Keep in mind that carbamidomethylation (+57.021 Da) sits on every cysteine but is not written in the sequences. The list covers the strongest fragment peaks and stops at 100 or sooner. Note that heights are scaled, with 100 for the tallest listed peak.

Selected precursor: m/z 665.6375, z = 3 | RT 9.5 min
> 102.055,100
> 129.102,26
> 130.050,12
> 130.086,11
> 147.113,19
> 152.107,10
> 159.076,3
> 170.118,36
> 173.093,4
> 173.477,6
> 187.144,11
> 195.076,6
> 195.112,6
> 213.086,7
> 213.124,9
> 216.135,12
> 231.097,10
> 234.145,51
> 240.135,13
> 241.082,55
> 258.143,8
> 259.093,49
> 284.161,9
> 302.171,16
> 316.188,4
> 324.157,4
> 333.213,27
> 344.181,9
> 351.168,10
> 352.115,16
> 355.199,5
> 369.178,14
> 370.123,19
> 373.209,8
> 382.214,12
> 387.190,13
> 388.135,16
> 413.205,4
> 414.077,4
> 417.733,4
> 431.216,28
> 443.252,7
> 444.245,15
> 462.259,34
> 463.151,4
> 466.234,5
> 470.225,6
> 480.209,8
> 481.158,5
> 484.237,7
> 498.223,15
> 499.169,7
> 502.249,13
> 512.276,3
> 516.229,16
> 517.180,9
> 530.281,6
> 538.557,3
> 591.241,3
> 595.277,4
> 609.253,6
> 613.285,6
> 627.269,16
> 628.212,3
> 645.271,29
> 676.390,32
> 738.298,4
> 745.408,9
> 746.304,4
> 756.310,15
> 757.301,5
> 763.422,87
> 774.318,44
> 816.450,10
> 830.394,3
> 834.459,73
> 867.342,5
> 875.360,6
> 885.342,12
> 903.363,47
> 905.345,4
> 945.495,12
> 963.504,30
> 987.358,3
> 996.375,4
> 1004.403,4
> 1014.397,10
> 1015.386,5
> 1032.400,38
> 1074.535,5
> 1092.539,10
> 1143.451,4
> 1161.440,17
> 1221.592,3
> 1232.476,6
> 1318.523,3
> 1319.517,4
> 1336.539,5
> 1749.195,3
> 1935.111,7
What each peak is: 147.113 = y1; 234.145 = y2; 333.213 = y3; 462.259 = y4; 676.390 = y5; 763.422 = y6; 382.214 = y6 2+; 834.459 = y7; 417.733 = y7 2+; 963.504 = y8; 1092.539 = y9; 1221.592 = y10; 258.143 = b2; 387.190 = b3; 516.229 = b4; 645.271 = b5; 774.318 = b6; 903.363 = b7; 1032.400 = b8; 1161.440 = b9; 1232.476 = b10; 1319.517 = b11; 129.102 = y1-H2O; 130.086 = y1-NH3; 216.135 = y2-H2O; 316.188 = y3-NH3; 444.245 = y4-H2O; 745.408 = y6-H2O; 373.209 = y6-H2O 2+; 816.450 = y7-H2O; 945.495 = y8-H2O; 1074.535 = y9-H2O; 240.135 = b2-H2O; 369.178 = b3-H2O; 498.223 = b4-H2O; 627.269 = b5-H2O; 756.310 = b6-H2O; 757.301 = b6-NH3; 885.342 = b7-H2O; 1014.397 = b8-H2O; 1015.386 = b8-NH3; 1143.451 = b9-H2O; 875.360 = a7; 1004.403 = a8; 159.076 = int. AS; 231.097 = int. EE-CO; 241.082 = int. EE-H2O; 259.093 = int. EE; 284.161 = int. SK(hib)-H2O; 302.171 = int. SK(hib); 344.181 = int. K(hib)E; 370.123 = int. EEE-H2O; 388.135 = int. EEE; 413.205 = int. SK(hib)E-H2O; 431.216 = int. SK(hib)E; 443.252 = int. K(hib)EV; 502.249 = int. EASK(hib); 517.180 = int. EEEE; 530.281 = int. SK(hib)EV; 102.055 = immonium E
Proposed peptide: KEEEEEEEEASK(hib)EVSK
Confidence: 0.85
Mods: hydroxyisobutyrylation on K12
Theoretical neutral mass: 1993.8852 Da
Intensity explained: 82%
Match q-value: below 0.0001
Protein: Alpha-internexin (Ina, P46660)
Position in protein: 448-463
Taxon: Mus musculus

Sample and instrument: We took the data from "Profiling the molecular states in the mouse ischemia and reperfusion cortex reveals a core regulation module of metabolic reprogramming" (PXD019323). Sample: Mus musculus. Proteins were subjected to digestion with trypsin. The instrument in this experiment was Q Exactive Plus; ions were fragmented by HCD.